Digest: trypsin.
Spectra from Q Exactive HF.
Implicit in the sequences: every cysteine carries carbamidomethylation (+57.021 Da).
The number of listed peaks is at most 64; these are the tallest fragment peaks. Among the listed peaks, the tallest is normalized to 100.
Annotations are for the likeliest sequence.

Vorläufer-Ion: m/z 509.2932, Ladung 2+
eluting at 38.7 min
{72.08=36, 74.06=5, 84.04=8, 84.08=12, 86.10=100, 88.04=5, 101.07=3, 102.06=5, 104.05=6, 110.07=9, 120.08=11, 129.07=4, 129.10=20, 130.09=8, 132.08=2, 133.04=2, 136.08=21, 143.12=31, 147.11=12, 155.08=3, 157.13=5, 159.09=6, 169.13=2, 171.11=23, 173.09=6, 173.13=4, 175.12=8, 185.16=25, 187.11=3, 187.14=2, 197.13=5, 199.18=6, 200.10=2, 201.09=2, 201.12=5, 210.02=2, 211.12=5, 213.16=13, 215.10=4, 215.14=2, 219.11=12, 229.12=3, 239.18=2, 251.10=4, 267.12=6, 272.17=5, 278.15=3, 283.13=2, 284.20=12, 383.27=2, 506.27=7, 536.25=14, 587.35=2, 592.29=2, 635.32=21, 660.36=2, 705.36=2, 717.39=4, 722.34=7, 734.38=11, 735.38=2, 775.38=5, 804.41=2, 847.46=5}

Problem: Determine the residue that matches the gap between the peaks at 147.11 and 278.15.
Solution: The gap amounts to 131.04; the matching residue is methionine (M) at residue mass 131.04.

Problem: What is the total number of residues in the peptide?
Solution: Residue count: 11.

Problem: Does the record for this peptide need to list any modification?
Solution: No modifications to list.

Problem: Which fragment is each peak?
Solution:
72.08 imm V
84.08 imm K-NH3
86.10 imm L/I
104.05 imm M
129.10 y1-H2O+
130.09 y1-NH3+
143.12 a2+
147.11 y1+
171.11 b2+
185.16 int. VL-CO
213.16 int. VL
278.15 y2+
284.20 b3+
383.27 b4+
536.25 y6+
635.32 y7+
734.38 y8+

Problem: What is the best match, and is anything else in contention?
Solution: AVLVVGGGSMK
Probability correct: 0.99
Alternatives: none

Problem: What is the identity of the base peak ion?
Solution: The peak at m/z 86.10 belongs to imm L/I, i.e. the immonium ion of leucine or isoleucine.

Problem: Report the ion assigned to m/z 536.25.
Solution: m/z: 536.25 | Ion: y6+ | Description: the last 6 residues (GGGSMK), charge 1+

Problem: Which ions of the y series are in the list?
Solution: y1, y2, y6, y7 and y8.